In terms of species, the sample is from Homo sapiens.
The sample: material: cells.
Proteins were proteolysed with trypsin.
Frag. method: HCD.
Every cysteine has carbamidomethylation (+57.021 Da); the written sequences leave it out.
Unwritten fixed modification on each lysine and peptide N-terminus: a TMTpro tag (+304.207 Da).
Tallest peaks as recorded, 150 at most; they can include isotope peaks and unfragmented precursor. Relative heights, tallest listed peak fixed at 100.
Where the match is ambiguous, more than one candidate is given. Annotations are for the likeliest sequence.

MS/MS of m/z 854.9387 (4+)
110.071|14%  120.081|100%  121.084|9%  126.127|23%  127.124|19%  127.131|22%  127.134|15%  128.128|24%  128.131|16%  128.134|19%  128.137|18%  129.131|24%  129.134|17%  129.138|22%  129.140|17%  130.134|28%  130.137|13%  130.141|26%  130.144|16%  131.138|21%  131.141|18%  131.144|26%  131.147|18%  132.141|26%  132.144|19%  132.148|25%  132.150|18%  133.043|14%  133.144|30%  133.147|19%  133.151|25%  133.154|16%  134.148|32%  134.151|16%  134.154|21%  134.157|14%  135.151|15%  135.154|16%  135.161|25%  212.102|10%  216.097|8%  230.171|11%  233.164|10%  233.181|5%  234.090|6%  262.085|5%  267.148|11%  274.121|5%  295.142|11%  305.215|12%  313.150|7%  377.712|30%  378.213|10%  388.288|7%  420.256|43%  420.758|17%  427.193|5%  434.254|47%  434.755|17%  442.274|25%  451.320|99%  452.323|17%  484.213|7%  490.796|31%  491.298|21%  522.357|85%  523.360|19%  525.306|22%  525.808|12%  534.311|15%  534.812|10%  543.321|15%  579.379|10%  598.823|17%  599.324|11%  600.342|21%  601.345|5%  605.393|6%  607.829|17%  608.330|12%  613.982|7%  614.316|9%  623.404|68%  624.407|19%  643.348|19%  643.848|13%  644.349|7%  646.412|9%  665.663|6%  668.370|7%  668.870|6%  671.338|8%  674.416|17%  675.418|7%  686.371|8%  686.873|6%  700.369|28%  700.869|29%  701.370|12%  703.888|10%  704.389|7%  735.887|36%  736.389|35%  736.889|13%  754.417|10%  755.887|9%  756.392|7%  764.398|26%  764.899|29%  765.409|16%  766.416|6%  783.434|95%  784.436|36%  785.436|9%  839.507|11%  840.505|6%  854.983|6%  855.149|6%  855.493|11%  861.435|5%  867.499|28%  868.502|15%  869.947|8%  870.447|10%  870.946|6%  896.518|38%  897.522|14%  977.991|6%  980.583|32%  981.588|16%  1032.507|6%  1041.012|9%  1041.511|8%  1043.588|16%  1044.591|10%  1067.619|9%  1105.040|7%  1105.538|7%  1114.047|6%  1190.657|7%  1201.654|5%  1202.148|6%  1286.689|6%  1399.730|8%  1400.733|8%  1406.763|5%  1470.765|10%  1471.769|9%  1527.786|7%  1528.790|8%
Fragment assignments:
| m/z | ion |
|---|---|
| 451.320 | y1 |
| 522.357 | y2 |
| 623.404 | y3 |
| 783.434 | y4 |
| 896.518 | y5 |
| 1043.588 | y6 |
| 1190.657 | y7 |
| 442.274 | b1 |
| 543.321 | b2 |
| 600.342 | b3 |
| 754.417 | b5 |
| 377.712 | b5^2 |
| 867.499 | b6 |
| 434.254 | b6^2 |
| 980.583 | b7 |
| 490.796 | b7^2 |
| 1067.619 | b8 |
| 534.311 | b8^2 |
| 607.829 | b9^2 |
| 643.348 | b10^2 |
| 1399.730 | b11 |
| 700.369 | b11^2 |
| 1470.765 | b12 |
| 735.887 | b12^2 |
| 1527.786 | b13 |
| 764.398 | b13^2 |
| 869.947 | b15^2 |
| 977.991 | b17^2 |
| 1114.047 | b20^2 |
| 605.393 | y3-H2O |
| 525.306 | b2-H2O |
| 598.823 | b9-H2O^2 |
| 1406.763 | b12-CH4SO |
| 755.887 | b13-NH3^2 |
| 861.435 | b15-NH3^2 |
| 1041.012 | b19-H2O^2 |
| 1105.040 | b20-H2O^2 |
| 839.507 | a6 |
| 212.102 | PN internal |
| 216.097 | NT internal |
| 234.090 | CT-CO internal |
| 262.085 | CT internal |
| 267.148 | FF-CO internal |
| 274.121 | IC internal |
| 295.142 | FF internal |
| 313.150 | PNT internal |
| 110.071 | imm. H |
| 120.081 | imm. F |
| 133.043 | imm. C(cam) |
| 305.215 | whole tag |
| 126.127 | tag reporter |
| 127.124 | tag reporter |
| 127.131 | tag reporter |
| 127.134 | tag reporter |
| 128.128 | tag reporter |
| 128.131 | tag reporter |
| 128.134 | tag reporter |
| 128.137 | tag reporter |
| 129.131 | tag reporter |
| 129.134 | tag reporter |
| 129.138 | tag reporter |
| 129.140 | tag reporter |
| 130.134 | tag reporter |
| 130.137 | tag reporter |
| 130.141 | tag reporter |
| 130.144 | tag reporter |
| 131.138 | tag reporter |
| 131.141 | tag reporter |
| 131.144 | tag reporter |
| 131.147 | tag reporter |
| 132.141 | tag reporter |
| 132.144 | tag reporter |
| 132.148 | tag reporter |
| 132.150 | tag reporter |
| 133.144 | tag reporter |
| 133.147 | tag reporter |
| 133.151 | tag reporter |
| 133.154 | tag reporter |
| 134.148 | tag reporter |
| 134.151 | tag reporter |
| 134.154 | tag reporter |
| 134.157 | tag reporter |
| 135.151 | tag reporter |
| 135.154 | tag reporter |
| 135.161 | tag reporter |
| 121.084 | imm. F isotope |
| 378.213 | b5^2 isotope |
| 434.755 | b6^2 isotope |
| 452.323 | y1 isotope |
| 491.298 | b7^2 isotope |
| 523.360 | y2 isotope |
| 534.812 | b8^2 isotope |
| 599.324 | b9-H2O^2 isotope |
| 601.345 | b3 isotope |
| 608.330 | b9^2 isotope |
| 624.407 | y3 isotope |
| 643.848 | b10^2 isotope |
| 644.349 | b10^2 2nd isotope |
| 700.869 | b11^2 isotope |
| 701.370 | b11^2 2nd isotope |
| 736.389 | b12^2 isotope |
| 736.889 | b12^2 2nd isotope |
| 756.392 | b13-NH3^2 isotope |
| 764.899 | b13^2 isotope |
| 784.436 | y4 isotope |
| 785.436 | y4 2nd isotope |
| 840.505 | a6 isotope |
| 868.502 | b6 isotope |
| 870.447 | b15^2 isotope |
| 870.946 | b15^2 2nd isotope |
| 897.522 | y5 isotope |
| 981.588 | b7 isotope |
| 1041.511 | b19-H2O^2 isotope |
| 1044.591 | y6 isotope |
| 1105.538 | b20-H2O^2 isotope |
| 1400.733 | b11 isotope |
| 1471.769 | b12 isotope |
| 1528.790 | b13 isotope |
Hits:
1. HTGPGILSM[+15.9949]ANAGPNTN[+0.9840]GSQFFICTAK (prob. 0.85)
2. HTGPGILSM[+15.9949]ANAGPNTNGSQFFICTAK picked at isotope +1 (prob. 0.10)
The extra dalton could be deamidation or an isotope peak.
Mods: oxidation on M9 and deamidation on N17
Formula: C136[13C]14H236N36[15N]4O46S2
Mass error: +3.1 ppm
Intensity explained: 89%
Backbone bonds with an ion: 21 of 26
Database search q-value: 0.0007
From protein: Peptidyl-prolyl cis-trans isomerase A (PPIA, P62937)
Location: 92-118
Species: Homo sapiens
Precursor neutral mass: 3415.726 Da
Order taken from the database: P4-G5, P14-N15, T16-N17, G18-Q20